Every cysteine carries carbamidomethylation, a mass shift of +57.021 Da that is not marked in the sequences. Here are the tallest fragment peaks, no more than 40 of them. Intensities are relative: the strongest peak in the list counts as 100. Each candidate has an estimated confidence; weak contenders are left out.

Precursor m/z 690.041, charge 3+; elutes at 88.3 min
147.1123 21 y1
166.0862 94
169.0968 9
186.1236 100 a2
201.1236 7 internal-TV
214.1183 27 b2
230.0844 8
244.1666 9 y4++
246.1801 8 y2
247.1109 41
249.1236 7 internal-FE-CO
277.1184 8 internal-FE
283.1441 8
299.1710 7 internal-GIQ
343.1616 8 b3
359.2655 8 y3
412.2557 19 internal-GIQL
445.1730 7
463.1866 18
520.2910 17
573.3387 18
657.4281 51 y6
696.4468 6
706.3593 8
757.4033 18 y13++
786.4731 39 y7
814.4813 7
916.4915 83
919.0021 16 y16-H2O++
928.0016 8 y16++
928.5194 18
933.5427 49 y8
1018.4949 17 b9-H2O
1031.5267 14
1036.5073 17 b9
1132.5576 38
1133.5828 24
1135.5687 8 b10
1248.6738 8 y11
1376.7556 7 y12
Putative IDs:
* NVEVLHQDTVFEGIQLVK [0.99]
Calculated mass: 2067.1001 Da | Intensity explained: 53% | Bond coverage: 13 of 17 | From protein: UPF0173 protein YddR (yddR, P96655) | Residues: 106-123 | Measured neutral mass: 2067.101 Da

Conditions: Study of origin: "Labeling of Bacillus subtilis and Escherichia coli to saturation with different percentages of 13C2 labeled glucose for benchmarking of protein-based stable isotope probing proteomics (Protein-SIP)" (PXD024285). Species in the dataset: Escherichia coli and Bacillus subtilis subsp. subtilis 6051-HGW. Conditions of this sample: strain: ATCC 6051; material: cells; medium: Bacillus minimal medium with glucose; treatment: glucose-2-13C labeling; dose: 0% 13C2 glucose (natural abundance). Cleaved with trypsin. Precursors were fragmented using HCD; instrument: Q Exactive Plus.